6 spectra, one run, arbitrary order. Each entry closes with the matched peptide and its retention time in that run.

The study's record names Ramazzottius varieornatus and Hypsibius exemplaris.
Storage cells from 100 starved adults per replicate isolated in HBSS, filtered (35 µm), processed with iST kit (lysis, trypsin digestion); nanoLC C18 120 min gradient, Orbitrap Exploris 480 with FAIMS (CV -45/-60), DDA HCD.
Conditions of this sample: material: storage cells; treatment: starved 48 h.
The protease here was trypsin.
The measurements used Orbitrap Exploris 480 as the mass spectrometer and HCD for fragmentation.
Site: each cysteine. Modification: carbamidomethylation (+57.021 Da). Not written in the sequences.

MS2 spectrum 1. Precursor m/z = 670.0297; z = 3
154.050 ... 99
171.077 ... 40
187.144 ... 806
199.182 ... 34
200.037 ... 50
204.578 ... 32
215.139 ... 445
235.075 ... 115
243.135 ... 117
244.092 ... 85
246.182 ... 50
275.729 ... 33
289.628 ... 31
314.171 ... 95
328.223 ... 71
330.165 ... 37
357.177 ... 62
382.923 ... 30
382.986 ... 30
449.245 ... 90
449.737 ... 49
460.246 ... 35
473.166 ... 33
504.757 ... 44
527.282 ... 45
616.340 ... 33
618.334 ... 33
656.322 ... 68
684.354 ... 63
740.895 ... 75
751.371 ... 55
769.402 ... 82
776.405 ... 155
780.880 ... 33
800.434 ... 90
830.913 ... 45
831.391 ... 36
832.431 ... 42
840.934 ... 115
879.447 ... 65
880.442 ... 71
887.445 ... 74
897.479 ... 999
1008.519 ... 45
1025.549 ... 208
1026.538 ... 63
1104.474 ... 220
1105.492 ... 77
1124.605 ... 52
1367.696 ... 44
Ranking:
1) TLLEALDQVQPPSRPTDK	99%
Identified fragments: a2 (187.14) | b2 (215.14) | internal-LE (243.14) | internal-DQ (244.09) | internal-LEA (314.17) | b3 (328.22) | internal-LDQ (357.18) | y8 2+ (449.25) | y4 (460.25) | y9-NH3 2+ (504.76) | y5 (616.34) | y11-NH3 2+ (618.33) | y12 2+ (684.35) | y13 2+ (740.90) | y14 2+ (776.41) | y7 (800.43) | y15-NH3 2+ (832.43) | y15 2+ (840.93) | y8-NH3 (880.44) | y8 (897.48) | y9-NH3 (1008.52) | y9 (1025.55) | y10 (1124.61) | y12 (1367.70)
Eluted at 82.8 min

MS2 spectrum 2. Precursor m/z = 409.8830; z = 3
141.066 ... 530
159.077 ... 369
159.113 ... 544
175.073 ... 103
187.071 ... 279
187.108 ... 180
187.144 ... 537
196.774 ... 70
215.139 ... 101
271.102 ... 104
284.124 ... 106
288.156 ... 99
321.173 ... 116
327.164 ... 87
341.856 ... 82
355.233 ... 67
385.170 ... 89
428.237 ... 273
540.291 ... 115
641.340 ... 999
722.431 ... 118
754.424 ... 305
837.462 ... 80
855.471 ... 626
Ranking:
1) ADSVTITIRHD	99%
Identified fragments: a2 (159.08) | internal-SV-CO (159.11) | b2 (187.07) | internal-SV (187.11) | internal-TI-CO (187.14) | internal-TI (215.14) | y2 (271.10) | internal-SVT (288.16) | y5 2+ (321.17) | y7 2+ (428.24) | y4 (540.29) | y5 (641.34) | y6 (754.42) | y7-H2O (837.46) | y7 (855.47)
Eluted at 45.0 min

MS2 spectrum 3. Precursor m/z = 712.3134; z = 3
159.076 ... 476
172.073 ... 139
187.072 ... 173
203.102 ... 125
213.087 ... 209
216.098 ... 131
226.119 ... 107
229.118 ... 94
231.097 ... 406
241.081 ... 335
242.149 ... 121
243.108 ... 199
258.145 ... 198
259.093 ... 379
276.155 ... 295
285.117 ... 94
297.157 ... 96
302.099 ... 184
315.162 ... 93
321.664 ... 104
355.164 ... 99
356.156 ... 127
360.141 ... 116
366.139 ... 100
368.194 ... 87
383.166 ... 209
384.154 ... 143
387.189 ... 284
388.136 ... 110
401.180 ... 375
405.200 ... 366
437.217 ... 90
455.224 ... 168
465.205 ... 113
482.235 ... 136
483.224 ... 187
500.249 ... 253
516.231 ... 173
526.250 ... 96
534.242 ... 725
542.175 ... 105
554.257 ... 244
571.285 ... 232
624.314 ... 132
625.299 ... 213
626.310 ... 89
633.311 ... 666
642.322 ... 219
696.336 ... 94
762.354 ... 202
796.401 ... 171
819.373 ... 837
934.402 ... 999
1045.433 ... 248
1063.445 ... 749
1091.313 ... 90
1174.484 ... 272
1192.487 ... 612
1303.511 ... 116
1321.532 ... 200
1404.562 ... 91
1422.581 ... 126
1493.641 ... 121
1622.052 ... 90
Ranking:
1) SAGNAVAAATEEEDGEVEEEK	99%
Identified fragments: b2 (159.08) | internal-GN (172.07) | internal-GE (187.07) | y3 2+ (203.10) | internal-TE-H2O (213.09) | b3 (216.10) | internal-EV (229.12) | internal-TE (231.10) | internal-EE-H2O (241.08) | internal-AVA (242.15) | internal-AGN (243.11) | y2-H2O (258.15) | internal-EE (259.09) | y2 (276.16) | internal-EDG (302.10) | internal-TEE (360.14) | b5-H2O (383.17) | b5-NH3 (384.15) | y3-H2O (387.19) | internal-EEE (388.14) | b5 (401.18) | y3 (405.20) | b6-H2O (482.24) | b6-NH3 (483.22) | b6 (500.25) | y4-H2O (516.23) | y4 (534.24) | b7-NH3 (554.26) | b7 (571.29) | b8-H2O (624.31) | b8-NH3 (625.30) | y5 (633.31) | b8 (642.32) | b9-NH3 (696.34) | y6 (762.35) | b10-H2O (796.40) | y7 (819.37) | y8 (934.40) | y9-H2O (1045.43) | y9 (1063.45) | y10-H2O (1174.48) | y10 (1192.49) | y11-H2O (1303.51) | y11 (1321.53) | y12-H2O (1404.56) | y12 (1422.58)
Eluted at 59.7 min

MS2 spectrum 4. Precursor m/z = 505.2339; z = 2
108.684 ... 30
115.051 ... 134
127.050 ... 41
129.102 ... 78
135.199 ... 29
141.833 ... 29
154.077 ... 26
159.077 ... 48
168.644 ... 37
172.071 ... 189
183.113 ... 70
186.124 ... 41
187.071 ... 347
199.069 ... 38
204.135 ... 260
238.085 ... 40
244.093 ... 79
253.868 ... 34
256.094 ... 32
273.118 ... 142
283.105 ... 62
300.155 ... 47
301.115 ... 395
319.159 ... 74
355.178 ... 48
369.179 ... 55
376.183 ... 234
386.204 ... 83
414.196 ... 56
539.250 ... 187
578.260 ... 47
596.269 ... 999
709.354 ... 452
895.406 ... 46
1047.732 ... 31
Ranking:
1) GGGEIGYGDGK	99%
Identified fragments: b2 (115.05) | y1-H2O (129.10) | internal-GE-CO (159.08) | b3 (172.07) | y2-H2O (186.12) | internal-GE (187.07) | y2 (204.14) | internal-GGE (244.09) | a4 (273.12) | b4-H2O (283.11) | internal-GEI (300.16) | b4 (301.12) | y3 (319.16) | y7 2+ (355.18) | y4 (376.18) | a5 (386.20) | b5 (414.20) | y5 (539.25) | y6-H2O (578.26) | y6 (596.27) | y7 (709.35) | y9 (895.41)
Eluted at 31.9 min

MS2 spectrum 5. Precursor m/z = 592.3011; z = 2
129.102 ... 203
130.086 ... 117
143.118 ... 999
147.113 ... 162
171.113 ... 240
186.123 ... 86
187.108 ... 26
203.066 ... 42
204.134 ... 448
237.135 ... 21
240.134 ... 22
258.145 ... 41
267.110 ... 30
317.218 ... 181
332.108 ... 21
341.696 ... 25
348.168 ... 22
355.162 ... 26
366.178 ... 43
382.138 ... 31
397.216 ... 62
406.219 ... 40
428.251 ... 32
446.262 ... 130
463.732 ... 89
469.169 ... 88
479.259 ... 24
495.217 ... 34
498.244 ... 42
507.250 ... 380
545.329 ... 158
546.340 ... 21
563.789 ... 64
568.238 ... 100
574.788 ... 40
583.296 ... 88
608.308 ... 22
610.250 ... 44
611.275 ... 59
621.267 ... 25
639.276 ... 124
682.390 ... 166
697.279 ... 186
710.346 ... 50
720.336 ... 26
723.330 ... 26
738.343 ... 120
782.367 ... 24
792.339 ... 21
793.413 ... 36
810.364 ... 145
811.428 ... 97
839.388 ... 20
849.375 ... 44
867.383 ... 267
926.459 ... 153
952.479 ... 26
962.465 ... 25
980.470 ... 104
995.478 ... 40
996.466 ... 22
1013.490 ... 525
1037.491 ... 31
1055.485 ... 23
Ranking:
1) GLSDEHVEIGK	99%
Identified fragments: y1-H2O (129.10) | y1-NH3 (130.09) | a2 (143.12) | y1 (147.11) | b2 (171.11) | y2-H2O (186.12) | y2-NH3 (187.11) | internal-SD (203.07) | y2 (204.13) | internal-HV (237.14) | b3-H2O (240.13) | b3 (258.15) | internal-EH (267.11) | y3 (317.22) | internal-SDE (332.11) | y6 2+ (341.70) | internal-EHV-H2O (348.17) | b4-H2O (355.16) | internal-EHV (366.18) | internal-DEH (382.14) | y7-H2O 2+ (397.22) | y7 2+ (406.22) | y4-H2O (428.25) | y4 (446.26) | y8 2+ (463.73) | internal-SDEH (469.17) | internal-HVEI (479.26) | internal-EHVE (495.22) | y9-H2O 2+ (498.24) | y9 2+ (507.25) | y5 (545.33) | y10 2+ (563.79) | p-H2O 2+ (583.30) | a6 (611.28) | b6-H2O (621.27) | b6 (639.28) | y6 (682.39) | a7 (710.35) | b7-H2O (720.34) | b7 (738.34) | y7-H2O (793.41) | y7 (811.43) | a8 (839.39) | b8-H2O (849.38) | b8 (867.38) | y8 (926.46) | a9 (952.48) | b9-H2O (962.47) | b9 (980.47) | y9-H2O (995.48) | y9-NH3 (996.47) | y9 (1013.49) | b10 (1037.49)
Eluted at 45.2 min

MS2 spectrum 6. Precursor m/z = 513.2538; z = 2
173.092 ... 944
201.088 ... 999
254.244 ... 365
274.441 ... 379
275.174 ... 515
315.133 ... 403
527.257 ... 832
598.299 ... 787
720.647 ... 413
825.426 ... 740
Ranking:
1) AENLAHDAGK	99%
Identified fragments: a2 (173.09) | b2 (201.09) | y3 (275.17) | b3 (315.13) | y5 (527.26) | y6 (598.30) | y8 (825.43)
Eluted at 21.1 min